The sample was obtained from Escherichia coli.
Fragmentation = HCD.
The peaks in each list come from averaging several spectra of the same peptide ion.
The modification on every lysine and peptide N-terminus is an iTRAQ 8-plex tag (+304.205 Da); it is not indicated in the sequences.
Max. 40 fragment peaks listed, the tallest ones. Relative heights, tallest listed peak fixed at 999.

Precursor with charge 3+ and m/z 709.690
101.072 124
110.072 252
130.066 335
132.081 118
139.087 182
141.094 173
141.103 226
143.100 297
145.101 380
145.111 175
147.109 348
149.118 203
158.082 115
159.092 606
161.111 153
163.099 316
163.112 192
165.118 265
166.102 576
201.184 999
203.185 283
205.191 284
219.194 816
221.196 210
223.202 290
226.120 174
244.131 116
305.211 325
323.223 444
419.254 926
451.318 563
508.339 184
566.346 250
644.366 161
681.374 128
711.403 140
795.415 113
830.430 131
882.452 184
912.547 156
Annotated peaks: 101.072 [Imm-Q], 159.092 [Imm-W], 305.211 [whole tag], 419.254 [b(1)], 451.318 [y(1)], 566.346 [y(2)], 644.366 [b(3)], 681.374 [y(3)], 795.415 [y(4)], 830.430 [b(5)], 882.452 [y(5)]
Sequences that fit:
1) NPQGEQTWSNN[Deamidated]DK | 0.95
2) NPQGEQTWSN[Deamidated]NDK | 0.05
Elemental formula: C76[13C]14H139N25[15N]2O32
Calculated mass: 2126.0490 Da
Explained intensity: 29%
Protein match: Hydrogenase-2 operon protein HybA (hybA, P0AAJ8)
Protein positions: 66-78
Organism: Escherichia coli